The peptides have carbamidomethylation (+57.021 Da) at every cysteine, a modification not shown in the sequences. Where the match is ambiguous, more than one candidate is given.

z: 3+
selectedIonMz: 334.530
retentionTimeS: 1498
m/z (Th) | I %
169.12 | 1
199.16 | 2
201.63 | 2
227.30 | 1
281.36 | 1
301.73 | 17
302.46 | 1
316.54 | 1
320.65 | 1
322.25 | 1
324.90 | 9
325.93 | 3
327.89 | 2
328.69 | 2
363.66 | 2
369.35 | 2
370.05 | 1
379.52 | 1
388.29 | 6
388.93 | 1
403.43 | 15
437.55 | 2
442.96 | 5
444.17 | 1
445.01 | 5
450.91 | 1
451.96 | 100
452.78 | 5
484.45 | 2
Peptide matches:
1. VPSFAQKPK: leaning
Observed mass: 1000.568 Da
Assignments: 451.96 = y8(2+), 301.73 = y8(3+), 403.43 = y7(2+), 442.96 = y8-H2O(2+)

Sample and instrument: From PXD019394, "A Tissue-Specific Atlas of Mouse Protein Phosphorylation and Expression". The sample is from Mus musculus. Recorded for this sample: run type: fraction series; material: brain; extract: whole proteome, in-gel tryptic digest; fraction: 3. Peptides were produced with trypsin as the protease. Which instrument and fragmentation? LTQ Orbitrap and CID. MS2 resolution: low (0.5 m/z tolerance).